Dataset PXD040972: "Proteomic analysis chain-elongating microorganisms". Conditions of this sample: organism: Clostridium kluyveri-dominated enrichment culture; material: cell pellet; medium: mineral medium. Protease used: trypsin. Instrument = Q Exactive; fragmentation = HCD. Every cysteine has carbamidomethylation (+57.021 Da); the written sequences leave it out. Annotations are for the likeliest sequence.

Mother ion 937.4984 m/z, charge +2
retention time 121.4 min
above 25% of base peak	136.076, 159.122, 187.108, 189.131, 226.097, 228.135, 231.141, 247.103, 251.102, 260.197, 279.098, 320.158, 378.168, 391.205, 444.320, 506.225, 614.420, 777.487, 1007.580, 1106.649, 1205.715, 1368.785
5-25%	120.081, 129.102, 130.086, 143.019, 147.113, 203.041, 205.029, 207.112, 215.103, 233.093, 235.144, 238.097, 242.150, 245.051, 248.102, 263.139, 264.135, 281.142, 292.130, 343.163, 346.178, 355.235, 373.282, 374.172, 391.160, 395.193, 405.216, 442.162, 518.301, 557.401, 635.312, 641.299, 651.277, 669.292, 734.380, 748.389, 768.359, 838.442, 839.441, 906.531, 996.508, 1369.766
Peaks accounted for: 147.113 (y1 +K), 260.197 (y2 +L), 373.282 (y3 +L), 444.320 (y4 +A), 557.401 (y5 +I), 614.420 (y6 +G), 777.487 (y7 +Y), 906.531 (y8 +E), 1007.580 (y9 +T), 1106.649 (y10 +V), 1205.715 (y11 +V), 1368.785 (y12 +Y), 279.098 (b2 +YD), 378.168 (b3 +V), 506.225 (b4 +Q), 669.292 (b5 +Y), 768.359 (b6 +V), 129.102 (y1-18), 130.086 (y1-17), 651.277 (b5-18), 251.102 (a2), 641.299 (a5), 187.108 (internal DV-28), 215.103 (internal DV), 228.135 (internal VQ), 235.144 (internal YV-28), 242.150 (internal GIA), 263.139 (internal YV), 264.135 (internal QY-28), 292.130 (internal QY), 343.163 (internal DVQ), 355.235 (internal GIAL), 405.216 (internal YGIA), 136.076 (imm. Y)
Sequences that fit:
1) YDVQYVVTEYGIALLK (99%)
PTMs: none
Chemical formula: C89H136N18O26
Precursor mass error: -2.7 ppm
Order not shown by the fragments: Y1-D2